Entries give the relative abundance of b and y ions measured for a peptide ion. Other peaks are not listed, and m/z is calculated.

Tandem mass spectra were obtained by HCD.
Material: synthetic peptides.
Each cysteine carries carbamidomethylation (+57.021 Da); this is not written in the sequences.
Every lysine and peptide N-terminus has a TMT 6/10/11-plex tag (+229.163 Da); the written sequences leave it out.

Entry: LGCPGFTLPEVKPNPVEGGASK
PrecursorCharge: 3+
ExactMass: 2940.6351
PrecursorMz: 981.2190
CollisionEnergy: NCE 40
mz: [973.5516, 560.3064, 648.3878, 1184.6472, 962.4967, 777.4304, 1075.5808, 343.2543, 400.2757, 861.4490, 376.2757, 463.3078, 714.3806, 879.5049, 1301.6761, 591.3663, 876.4988, 534.3448, 934.0381, 985.0527, 1087.5945, 1400.7445, 771.4562, 820.9904, 1541.9052, 487.2794, 1867.0690, 657.3591, 1033.5791]
intensity: [100.0, 99.0, 79.0, 79.0, 75.0, 60.0, 58.0, 56.0, 54.0, 50.0, 47.0, 40.0, 39.0, 28.0, 25.0, 19.0, 16.0, 15.0, 14.0, 13.0, 13.0, 13.0, 10.0, 6.0, 6.0, 5.0, 5.0, 3.0, 2.0]
annotation: ["y8+", "b3+", "y5+", "y10+", "b7+", "y6+", "b8+", "b1+", "b2+", "b6+", "y1+", "y2+", "b5+", "b12++", "b10+", "y4+", "y7+", "y3+", "y14++", "b14++", "y9+", "b11+", "y11++", "y12++", "y11+", "y8++", "y14+", "b4+", "b15++"]

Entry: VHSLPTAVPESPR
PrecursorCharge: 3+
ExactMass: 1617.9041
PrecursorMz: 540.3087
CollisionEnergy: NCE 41
mz: [585.2991, 553.3296, 466.2975, 666.4136, 329.2386, 359.2037, 233.6524, 277.1684, 953.5051, 755.4046, 856.4523, 488.2463, 333.7104, 293.1532, 684.3675, 272.1717, 175.1190, 382.2368, 432.7607, 864.5141]
intensity: [100.0, 68.0, 44.0, 41.0, 38.0, 31.0, 28.0, 28.0, 22.0, 21.0, 20.0, 14.0, 13.0, 12.0, 12.0, 11.0, 10.0, 2.0, 2.0, 2.0]
annotation: ["y5+", "b3+", "b2+", "b4+", "b1+", "y3+", "b2++", "b3++", "y9+", "y7+", "y8+", "y4+", "b4++", "y5++", "y6+", "y2+", "y1+", "b5++", "b6++", "b6+"]

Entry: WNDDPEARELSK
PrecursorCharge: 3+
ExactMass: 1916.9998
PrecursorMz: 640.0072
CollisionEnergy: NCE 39
mz: [579.8376, 760.3463, 466.7899, 645.3194, 463.3078, 376.2757, 576.3918, 416.2495, 705.4344, 530.2924, 637.3511, 986.4417, 431.2714, 751.8860]
intensity: [100.0, 53.0, 44.0, 18.0, 17.0, 11.0, 10.0, 9.0, 7.0, 5.0, 4.0, 3.0, 2.0, 1.0]
annotation: ["y8++", "b4+", "y6++", "b3+", "y2+", "y1+", "y3+", "b1+", "y4+", "b2+", "y9++", "b6+", "y5++", "y11++"]

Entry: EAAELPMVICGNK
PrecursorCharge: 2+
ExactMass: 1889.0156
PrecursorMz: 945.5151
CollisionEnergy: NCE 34
mz: [630.3297, 743.4137, 1147.6165, 707.3708, 359.2128, 501.2870, 430.2499, 820.4548, 547.3401, 376.2757, 971.5070, 1070.5753, 1260.7006, 919.5233, 490.3187, 1183.6594, 840.4664, 1050.5637, 1389.7432, 1460.7803, 1531.8174, 574.3119]
intensity: [100.0, 73.0, 59.0, 31.0, 28.0, 26.0, 24.0, 23.0, 20.0, 17.0, 10.0, 10.0, 10.0, 9.0, 6.0, 6.0, 5.0, 4.0, 4.0, 3.0, 3.0, 2.0]
annotation: ["b4+", "b5+", "y8+", "y4+", "b1+", "b3+", "b2+", "y5+", "y3+", "y1+", "b7+", "b8+", "y9+", "y6+", "y2+", "b9+", "b6+", "y7+", "y10+", "y11+", "y12+", "y8++"]

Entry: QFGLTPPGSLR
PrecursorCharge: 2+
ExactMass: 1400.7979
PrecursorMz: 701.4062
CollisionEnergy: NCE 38
mz: [358.2288, 175.1190, 776.4504, 626.3621, 675.4027, 562.3187, 1044.5836, 897.5153, 505.2972, 727.4097, 288.2030, 529.3093, 840.4938, 1027.5774, 432.2565, 1114.6094, 375.2350]
intensity: [100.0, 74.0, 73.0, 64.0, 59.0, 46.0, 39.0, 34.0, 31.0, 22.0, 9.0, 8.0, 8.0, 6.0, 5.0, 4.0, 3.0]
annotation: ["b1+", "y1+", "b5+", "y6+", "b4+", "b3+", "y10+", "y9+", "b2+", "y7+", "y2+", "y5+", "y8+", "b8+", "y4+", "b9+", "y3+"]

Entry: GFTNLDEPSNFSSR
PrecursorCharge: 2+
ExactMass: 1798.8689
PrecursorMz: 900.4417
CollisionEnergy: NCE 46
mz: [287.1917, 649.3507, 877.4617, 175.1190, 794.3792, 434.2601, 535.3077, 923.4218, 1006.5043, 262.1510, 762.4348, 496.2514, 349.1830, 610.2944, 697.3264, 1038.4487, 1151.5327]
intensity: [100.0, 100.0, 82.0, 73.0, 64.0, 58.0, 38.0, 26.0, 21.0, 19.0, 17.0, 15.0, 11.0, 8.0, 6.0, 4.0, 3.0]
annotation: ["b1+", "b4+", "b6+", "y1+", "y7+", "b2+", "b3+", "y8+", "b7+", "y2+", "b5+", "y4+", "y3+", "y5+", "y6+", "y9+", "y10+"]

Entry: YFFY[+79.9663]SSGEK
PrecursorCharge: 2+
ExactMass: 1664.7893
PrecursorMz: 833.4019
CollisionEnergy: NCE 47
mz: [393.2336, 540.3019, 376.2757, 687.3704, 562.3398, 736.4039, 649.3718, 505.3183, 930.4000]
intensity: [100.0, 48.0, 41.0, 21.0, 13.0, 10.0, 9.0, 8.0, 3.0]
annotation: ["b1+", "b2+", "y1+", "b3+", "y3+", "y5+", "y4+", "y2+", "b4+"]